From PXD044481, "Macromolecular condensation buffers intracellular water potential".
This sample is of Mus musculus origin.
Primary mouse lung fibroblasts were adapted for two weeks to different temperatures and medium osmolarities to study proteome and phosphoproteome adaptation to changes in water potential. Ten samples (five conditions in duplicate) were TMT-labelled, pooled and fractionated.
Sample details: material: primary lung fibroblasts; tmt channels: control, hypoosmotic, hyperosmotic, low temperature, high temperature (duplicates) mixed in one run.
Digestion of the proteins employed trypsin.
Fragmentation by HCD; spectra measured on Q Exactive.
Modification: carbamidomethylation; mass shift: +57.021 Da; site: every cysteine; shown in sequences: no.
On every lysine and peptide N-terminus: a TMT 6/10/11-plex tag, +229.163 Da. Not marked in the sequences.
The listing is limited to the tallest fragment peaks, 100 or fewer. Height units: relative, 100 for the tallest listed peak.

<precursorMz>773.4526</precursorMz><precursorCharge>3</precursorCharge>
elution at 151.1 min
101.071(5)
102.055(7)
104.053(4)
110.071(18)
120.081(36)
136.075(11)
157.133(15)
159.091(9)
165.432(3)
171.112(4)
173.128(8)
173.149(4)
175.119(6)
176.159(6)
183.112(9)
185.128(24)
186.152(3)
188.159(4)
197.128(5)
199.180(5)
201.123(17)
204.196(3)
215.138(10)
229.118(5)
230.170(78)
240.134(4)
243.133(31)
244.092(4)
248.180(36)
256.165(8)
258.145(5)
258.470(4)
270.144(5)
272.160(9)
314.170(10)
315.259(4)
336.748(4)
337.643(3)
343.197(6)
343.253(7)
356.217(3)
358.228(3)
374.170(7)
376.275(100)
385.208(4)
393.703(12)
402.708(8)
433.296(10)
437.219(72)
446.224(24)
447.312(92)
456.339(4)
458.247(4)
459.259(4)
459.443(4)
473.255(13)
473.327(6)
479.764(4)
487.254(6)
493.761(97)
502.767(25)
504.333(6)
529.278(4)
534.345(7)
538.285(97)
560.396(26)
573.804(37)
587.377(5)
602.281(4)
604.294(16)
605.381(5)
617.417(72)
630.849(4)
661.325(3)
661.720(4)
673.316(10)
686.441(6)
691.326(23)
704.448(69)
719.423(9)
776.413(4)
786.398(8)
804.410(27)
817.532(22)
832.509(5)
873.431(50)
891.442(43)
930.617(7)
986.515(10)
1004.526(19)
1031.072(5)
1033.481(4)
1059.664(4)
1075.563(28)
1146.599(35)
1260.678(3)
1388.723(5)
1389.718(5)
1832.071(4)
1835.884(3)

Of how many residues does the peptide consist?
Peptide length = 18 residues.

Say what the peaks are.
376.275 y1+; 447.312 y2+; 560.396 y3+; 617.417 y4+; 704.448 y5+; 817.532 y6+; 930.617 y7+; 1059.664 y8+; 358.228 b1+; 473.255 b2+; 604.294 b3+; 691.326 b4+; 804.410 b5+; 891.442 b6+; 1004.526 b7+; 1075.563 b8+; 1146.599 b9+; 1388.723 b11+; 686.441 y5-H2O+; 673.316 b4-H2O+; 786.398 b5-H2O+; 873.431 b6-H2O+; 986.515 b7-H2O+; 776.413 a5+; 157.133 int. LA-CO; 171.112 int. GL; 173.128 int. SI-CO; 183.112 int. SI-H2O; 185.128 int. LA; 201.123 int. SI; 215.138 int. LE-CO; 240.134 int. LSG-H2O; 243.133 int. LE; 256.165 int. LAA; 258.145 int. LSG; 272.160 int. SLA; 314.170 int. ALE; 343.197 int. SLAA; 356.217 int. LEL; 385.208 int. AALE; 101.071 immonium Q; 102.055 immonium E; 104.053 immonium M; 230.170 cleaved tag; 1389.718 b11+ isotope

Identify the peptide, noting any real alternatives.
QDMSISLAALELLSGLAK (prob. 99%)

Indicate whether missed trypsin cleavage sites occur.
No site was missed.

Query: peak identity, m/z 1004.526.
The signal at m/z 1004.526 corresponds to b7+, namely the first 7 residues (QDMSISL), charge 1+.

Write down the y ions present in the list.
y1, y2, y3, y4, y5, y6, y7 and y8.

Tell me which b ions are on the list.
b1, b2, b3, b4, b5, b6, b7, b8, b9 and b11.